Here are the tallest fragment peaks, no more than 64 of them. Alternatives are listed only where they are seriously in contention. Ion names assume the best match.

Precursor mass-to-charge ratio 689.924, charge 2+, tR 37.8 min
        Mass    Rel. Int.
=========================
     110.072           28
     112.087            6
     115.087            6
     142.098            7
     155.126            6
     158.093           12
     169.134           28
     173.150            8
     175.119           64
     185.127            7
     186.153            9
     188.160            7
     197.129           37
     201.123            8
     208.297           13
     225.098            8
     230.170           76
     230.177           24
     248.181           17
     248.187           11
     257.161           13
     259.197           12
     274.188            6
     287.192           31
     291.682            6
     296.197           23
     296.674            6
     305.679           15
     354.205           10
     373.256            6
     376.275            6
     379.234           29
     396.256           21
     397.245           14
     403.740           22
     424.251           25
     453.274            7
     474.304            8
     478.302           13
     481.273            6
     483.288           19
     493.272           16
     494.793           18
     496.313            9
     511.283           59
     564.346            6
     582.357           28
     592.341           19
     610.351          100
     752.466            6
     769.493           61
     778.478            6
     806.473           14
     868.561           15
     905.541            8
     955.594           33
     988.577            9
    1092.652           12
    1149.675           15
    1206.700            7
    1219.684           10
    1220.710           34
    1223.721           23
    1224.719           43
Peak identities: 175.119 (y(1)), 274.188 (y(2)), 373.256 (y(3)), 474.304 (y(4)), 769.493 (y(7)), 868.561 (y(8)), 955.594 (y(9)), 478.302 (y(9)^2+), 1092.652 (y(10)), 287.192 (b(1)), 424.251 (b(2)), 511.283 (b(3)), 610.351 (b(4)), 354.205 (b(5)^2+), 806.473 (b(6)), 403.740 (b(6)^2+), 905.541 (b(7)), 453.274 (b(7)^2+), 158.093 (y(1)-17), 257.161 (y(2)-17), 752.466 (y(7)-17), 493.272 (b(3)-18), 592.341 (b(4)-18), 988.577 (b(8)-18), 494.793 (b(8)-18^2+), 259.197 (a(1)), 396.256 (a(2)), 483.288 (a(3)), 582.357 (a(4)), 778.478 (a(6)), 169.134 (int(VP-28)), 197.129 (int(VP)), 201.123 (int(VT)), 225.098 (int(HS)), 296.197 (int(VPV)), 397.245 (int(PVVT)), 496.313 (int(PVVTV)), 110.072 (imm(H)), 112.087 (imm(R-17)), 230.170 (intact tag)
Possible identities:
1. [+229.1629]-GHSVPVVTVVR (99%)
Modified residues: a TMT 6/10/11-plex tag on the N-terminus | Molecular formula: C59[13C]4H108N17[15N]O16 | Theoretical neutral mass: 1377.8295 Da | Intensity explained: 74% | Bonds covered: 10 of 10 | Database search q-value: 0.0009 | Organism: Homo sapiens | Observed mass: 1377.833 Da | Termini: one end was not made by the enzyme | Stretches of unproven order: none

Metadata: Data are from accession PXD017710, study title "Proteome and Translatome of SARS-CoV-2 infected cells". The sample under study is from Homo sapiens. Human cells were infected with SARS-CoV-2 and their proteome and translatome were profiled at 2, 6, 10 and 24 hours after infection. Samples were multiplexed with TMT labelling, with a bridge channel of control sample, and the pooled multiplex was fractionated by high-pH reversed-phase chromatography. Sample details: run type: fraction series; material: cells; fraction: 6. The peptides come from proteins digested with trypsin. MS/MS on Q Exactive HF, fragmentation by HCD.